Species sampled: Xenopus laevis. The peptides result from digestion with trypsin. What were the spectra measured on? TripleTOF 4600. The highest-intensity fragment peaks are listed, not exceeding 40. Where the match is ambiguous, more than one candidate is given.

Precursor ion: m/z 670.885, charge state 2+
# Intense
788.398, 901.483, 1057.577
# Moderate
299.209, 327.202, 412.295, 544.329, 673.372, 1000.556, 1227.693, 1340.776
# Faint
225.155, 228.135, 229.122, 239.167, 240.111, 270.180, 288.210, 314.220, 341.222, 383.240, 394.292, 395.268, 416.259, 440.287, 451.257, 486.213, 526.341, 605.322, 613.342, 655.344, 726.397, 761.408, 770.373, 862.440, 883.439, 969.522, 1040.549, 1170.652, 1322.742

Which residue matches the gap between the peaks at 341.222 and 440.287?
The residue mass of valine (V) is 99.068, which matches the gap of 99.065.

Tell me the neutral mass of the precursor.
The expression (m/z − 1.00728) × 2 evaluates to 1339.755 Da.

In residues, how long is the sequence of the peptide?
Number of residues: 12.

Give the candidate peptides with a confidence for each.
IGLGVLDEQQLR
Probability correct: 99%

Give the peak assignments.
228.135 int GLG, 229.122 int LD, 288.210 y(2), 341.222 b(4), 412.295 a(5), 440.287 b(5), 544.329 y(4), 673.372 y(5), 788.398 y(6), 901.483 y(7), 1000.556 y(8), 1040.549 y(9)-NH3, 1057.577 y(9), 1170.652 y(10), 1227.693 y(11), 1340.776 precursor

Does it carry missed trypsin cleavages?
Count: 0.

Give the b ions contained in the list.
b4 and b5.

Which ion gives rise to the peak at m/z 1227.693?
m/z 1227.693 is y(11): the last 11 residues (GLGVLDEQQLR), charge 1+.